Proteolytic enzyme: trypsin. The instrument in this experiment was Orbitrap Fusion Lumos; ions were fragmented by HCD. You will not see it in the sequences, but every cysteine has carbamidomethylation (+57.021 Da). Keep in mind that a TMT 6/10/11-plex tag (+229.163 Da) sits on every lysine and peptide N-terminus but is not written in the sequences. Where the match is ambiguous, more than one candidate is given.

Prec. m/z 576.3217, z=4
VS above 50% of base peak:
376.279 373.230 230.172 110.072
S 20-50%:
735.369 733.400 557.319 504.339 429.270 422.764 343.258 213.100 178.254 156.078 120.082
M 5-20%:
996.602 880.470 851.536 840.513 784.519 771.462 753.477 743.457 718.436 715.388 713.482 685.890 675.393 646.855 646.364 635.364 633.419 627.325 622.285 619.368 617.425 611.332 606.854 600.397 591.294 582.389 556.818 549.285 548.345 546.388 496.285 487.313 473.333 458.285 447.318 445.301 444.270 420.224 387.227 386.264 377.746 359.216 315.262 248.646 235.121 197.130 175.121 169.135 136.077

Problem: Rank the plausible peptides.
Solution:
1. EVTSSFLQENSPHIQK [near certain, 99%]

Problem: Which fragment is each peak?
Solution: y1 = 376.279, whole tag = 230.172, imm. H = 110.072, y2 = 504.339, imm. F = 120.082, b5 = 733.400, y3-NH3 = 600.397, b4 = 646.364, y3 = 617.425, b5-H2O = 715.388, b6 = 880.470, b2 = 458.285, y4^2+ = 377.746, b1 = 359.216, y9-NH3^2+ = 646.855, y5 = 851.536, y2-NH3 = 487.313